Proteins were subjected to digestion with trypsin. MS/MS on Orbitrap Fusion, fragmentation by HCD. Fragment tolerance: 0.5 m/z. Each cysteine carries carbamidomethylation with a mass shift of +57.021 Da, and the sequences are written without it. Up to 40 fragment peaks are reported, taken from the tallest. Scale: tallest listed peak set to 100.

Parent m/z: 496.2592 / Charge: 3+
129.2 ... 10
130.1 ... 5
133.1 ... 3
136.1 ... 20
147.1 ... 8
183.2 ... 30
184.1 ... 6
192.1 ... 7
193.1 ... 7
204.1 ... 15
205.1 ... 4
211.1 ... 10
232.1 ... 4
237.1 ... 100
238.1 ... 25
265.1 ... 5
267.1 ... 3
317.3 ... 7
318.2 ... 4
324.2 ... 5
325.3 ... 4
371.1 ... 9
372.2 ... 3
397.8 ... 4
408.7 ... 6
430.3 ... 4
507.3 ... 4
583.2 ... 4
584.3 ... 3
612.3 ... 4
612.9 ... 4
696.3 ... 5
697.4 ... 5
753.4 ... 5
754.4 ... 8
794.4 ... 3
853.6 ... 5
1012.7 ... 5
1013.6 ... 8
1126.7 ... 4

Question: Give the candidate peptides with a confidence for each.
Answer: TYPLCVGHEILGK
ID confidence: almost certain, 99%
Lower-ranked matches: none in contention

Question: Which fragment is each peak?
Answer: 237.1 a2 | 136.1 imm. Y | 204.1 y2 | 129.2 y1-H2O | 147.1 y1 | 317.3 y3 | 696.3 y6 | 265.1 b2 | 1012.7 y9 | 753.4 y7 | 430.3 y4 | 612.3 y11++

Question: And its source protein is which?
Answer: Enoyl reductase (ER) domain-containing protein (AB1Y20_020016, A0AB34JWU6), residues 58 to 70.

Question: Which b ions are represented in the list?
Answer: b2.

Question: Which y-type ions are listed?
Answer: y1, y2, y3, y4, y6, y7, y9 and y11.